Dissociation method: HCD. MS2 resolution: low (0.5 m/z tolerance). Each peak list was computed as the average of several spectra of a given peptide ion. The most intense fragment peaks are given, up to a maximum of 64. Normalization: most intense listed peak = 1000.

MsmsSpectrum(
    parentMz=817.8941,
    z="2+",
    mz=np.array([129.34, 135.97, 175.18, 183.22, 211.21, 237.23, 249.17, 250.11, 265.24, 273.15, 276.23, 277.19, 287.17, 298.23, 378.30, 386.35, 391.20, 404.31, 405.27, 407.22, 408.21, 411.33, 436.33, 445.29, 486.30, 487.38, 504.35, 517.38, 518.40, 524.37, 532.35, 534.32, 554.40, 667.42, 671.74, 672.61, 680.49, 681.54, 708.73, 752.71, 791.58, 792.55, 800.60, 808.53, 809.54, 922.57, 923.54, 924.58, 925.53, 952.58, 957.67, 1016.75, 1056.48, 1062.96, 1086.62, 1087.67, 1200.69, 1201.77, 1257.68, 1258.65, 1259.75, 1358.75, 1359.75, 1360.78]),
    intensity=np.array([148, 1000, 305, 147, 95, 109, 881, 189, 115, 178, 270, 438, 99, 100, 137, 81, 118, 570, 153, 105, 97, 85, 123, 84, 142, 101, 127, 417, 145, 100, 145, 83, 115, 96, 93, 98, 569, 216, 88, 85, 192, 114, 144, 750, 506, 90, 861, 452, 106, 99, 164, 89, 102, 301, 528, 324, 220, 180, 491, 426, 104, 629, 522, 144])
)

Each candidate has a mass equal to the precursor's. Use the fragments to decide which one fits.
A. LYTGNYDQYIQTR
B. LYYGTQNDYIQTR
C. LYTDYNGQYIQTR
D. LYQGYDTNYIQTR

Option A, LYTGNYDQYIQTR.

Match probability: 99%
Identified fragments: 135.97 [imm(Y)]; 175.18 [y1]; 249.17 [a2]; 276.23 [y2]; 277.19 [b2]; 378.30 [b3]; 386.35 [y3-H2O]; 404.31 [y3]; 405.27 [y3 isotope]; 407.22 [a4]; 517.38 [y4]; 518.40 [y4 isotope]; 532.35 [b5-NH3]; 680.49 [y5]; 681.54 [y5 isotope]; 808.53 [y6]; 923.54 [y7]; 924.58 [y7 isotope]; 1086.62 [y8]; 1087.67 [y8 isotope]; 1200.69 [y9]; 1201.77 [y9 isotope]; 1257.68 [y10]; 1258.65 [y10 isotope]; 1358.75 [y11]